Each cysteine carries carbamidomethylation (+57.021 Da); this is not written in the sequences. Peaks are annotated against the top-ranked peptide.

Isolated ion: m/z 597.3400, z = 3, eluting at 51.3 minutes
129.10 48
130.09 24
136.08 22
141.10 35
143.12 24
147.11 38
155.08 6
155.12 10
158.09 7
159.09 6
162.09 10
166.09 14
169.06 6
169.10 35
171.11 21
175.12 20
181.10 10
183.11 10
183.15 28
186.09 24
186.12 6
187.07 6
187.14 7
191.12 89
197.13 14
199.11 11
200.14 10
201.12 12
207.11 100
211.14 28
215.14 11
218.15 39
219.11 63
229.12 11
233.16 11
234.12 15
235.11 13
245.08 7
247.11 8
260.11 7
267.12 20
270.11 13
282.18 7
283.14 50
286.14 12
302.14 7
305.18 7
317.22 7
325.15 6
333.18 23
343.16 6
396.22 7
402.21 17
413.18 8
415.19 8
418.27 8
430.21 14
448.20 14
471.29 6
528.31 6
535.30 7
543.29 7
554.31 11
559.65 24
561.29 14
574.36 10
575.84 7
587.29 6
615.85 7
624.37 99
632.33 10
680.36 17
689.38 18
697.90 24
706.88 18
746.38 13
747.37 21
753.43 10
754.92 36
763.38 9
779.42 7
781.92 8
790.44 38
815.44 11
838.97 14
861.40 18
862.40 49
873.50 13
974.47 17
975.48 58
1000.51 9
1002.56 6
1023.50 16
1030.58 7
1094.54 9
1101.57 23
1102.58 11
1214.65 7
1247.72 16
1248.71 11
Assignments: 147.11 -> y1; 218.15 -> y2; 317.22 -> y3; 471.29 -> y5; 528.31 -> y6; 575.84 -> y11++; 1247.72 -> y12; 624.37 -> y12++; 697.90 -> y13++; 754.92 -> y14++; 790.44 -> y15++; 838.97 -> y16++; 559.65 -> y16+++; 211.14 -> b2; 282.18 -> b3; 396.22 -> b4; 543.29 -> b5; 753.43 -> b7; 129.10 -> y1-H2O; 130.09 -> y1-NH3; 200.14 -> y2-H2O; 201.12 -> y2-NH3; 615.85 -> y12-NH3++; 689.38 -> y13-NH3++; 781.92 -> y15-NH3++; 183.15 -> a2; 283.14 -> int PAN; 430.21 -> int PANF
Ranking:
1. LPANFPLQRPQGPGVAK	99%
Monoisotopic mass: 1788.9999 Da
Mass error: -1.0 ppm
Matched intensity: 34%
Backbone bonds with an ion: 12 of 16
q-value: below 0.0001
Source protein: Helicase HerA central domain-containing protein (MXAN_1591, Q1DBY0)
Position in protein: 397-413
Measured neutral mass: 1788.998 Da
Order not shown by the fragments: Q8-Q11, P13-G14
Probable co-eluting peptide: AFLDNALDGEK (2+, m/z 596.80): 219.11 -> b2; 333.18 -> y3; 448.20 -> y4; 561.29 -> y5; 632.33 -> y6; 861.40 -> y8; 974.47 -> y9

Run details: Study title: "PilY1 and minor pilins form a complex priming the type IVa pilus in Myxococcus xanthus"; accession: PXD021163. The sample analysed here came from Myxococcus xanthus DK 1622. Recorded for this sample: strain: DK1622 derivative. The proteins underwent trypsin digestion. The peptides were measured on Q Exactive.